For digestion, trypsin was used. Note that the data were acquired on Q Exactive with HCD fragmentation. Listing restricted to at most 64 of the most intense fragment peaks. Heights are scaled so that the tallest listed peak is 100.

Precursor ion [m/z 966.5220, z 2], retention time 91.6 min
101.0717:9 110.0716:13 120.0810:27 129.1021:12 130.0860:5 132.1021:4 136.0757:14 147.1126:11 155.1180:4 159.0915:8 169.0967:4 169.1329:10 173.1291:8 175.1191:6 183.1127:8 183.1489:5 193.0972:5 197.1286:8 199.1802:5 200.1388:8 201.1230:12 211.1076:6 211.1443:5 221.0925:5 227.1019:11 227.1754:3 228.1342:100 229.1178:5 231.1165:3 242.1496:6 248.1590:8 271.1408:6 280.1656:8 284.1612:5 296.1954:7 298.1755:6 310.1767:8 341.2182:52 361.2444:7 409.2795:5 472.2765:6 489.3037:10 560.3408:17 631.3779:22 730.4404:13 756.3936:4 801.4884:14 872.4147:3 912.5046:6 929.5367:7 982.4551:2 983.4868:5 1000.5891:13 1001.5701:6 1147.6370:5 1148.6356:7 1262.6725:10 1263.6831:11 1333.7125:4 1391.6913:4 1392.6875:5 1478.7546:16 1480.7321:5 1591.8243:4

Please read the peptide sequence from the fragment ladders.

The neutral mass calculated from the precursor m/z 966.5220 and charge 2+ is 1931.029 Da.

Stepping through the y ions from the C-terminus, beginning from water plus a proton (19.018):
y1 147.1126: +128.0948 = K
y2 248.1590: +101.0464 = T
y3 361.2444: +113.0854 = L/I
y4 489.3037: +128.0593 = Q
y5 560.3408: +71.0371 = A
y6 631.3779: +71.0371 = A
y7 730.4404: +99.0625 = V
y8 801.4884: +71.0480 = A
y9 929.5367: +128.0483 = Q
y10 1000.5891: +71.0524 = A
y12 1262.6725: +262.0834 = possibly D + F, or M + M
y14 1478.7546: +216.0821 = possibly C + L/I, or D + T, or E + S
y15 1591.8243: +113.0697 = L/I
What remains between the final y ion and the whole peptide (MH+)? 340.21 = a stretch of undetermined residues

Starting from a proton (1.007), the b series reads from the N-terminus:
b2 228.1342: +227.1269 = possibly A + R, or L/I + N, or Q + V
b3 341.2182: +113.0840 = L/I

From these steps alone: (227.1269 Da)LL(216.0821 Da)(262.0834 Da)AQAVAAQLTK. Each L may be isoleucine.

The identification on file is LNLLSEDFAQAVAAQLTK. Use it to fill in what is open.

LN weighs 227.127, for the gap of 227.1269.
SE weighs 216.075, for the gap of 216.0821.
DF weighs 262.095, for the gap of 262.0834.
Calculated mass 1931.036 Da; observed 1931.029 Da.

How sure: 99%
Assigned peaks:
147.1126: y_1
248.1590: y_2
361.2444: y_3
489.3037: y_4
560.3408: y_5
631.3779: y_6
730.4404: y_7
801.4884: y_8
929.5367: y_9
1000.5891: y_10
1147.6370: y_11
1262.6725: y_12
1391.6913: y_13
1478.7546: y_14
1591.8243: y_15
228.1342: b_2
341.2182: b_3
129.1021: y_1-H2O
130.0860: y_1-NH3
472.2765: y_4-NH3
912.5046: y_9-NH3
211.1076: b_2-NH3
200.1388: a_2
173.1291: int LS-CO
183.1127: int LS-H2O
199.1802: int LL-CO
201.1230: int LS
227.1754: int LL
242.1496: int QL
271.1408: int AQA
101.0717: imm Q
120.0810: imm F
1148.6356: y_11 M+1
1263.6831: y_12 M+1
1392.6875: y_13 M+1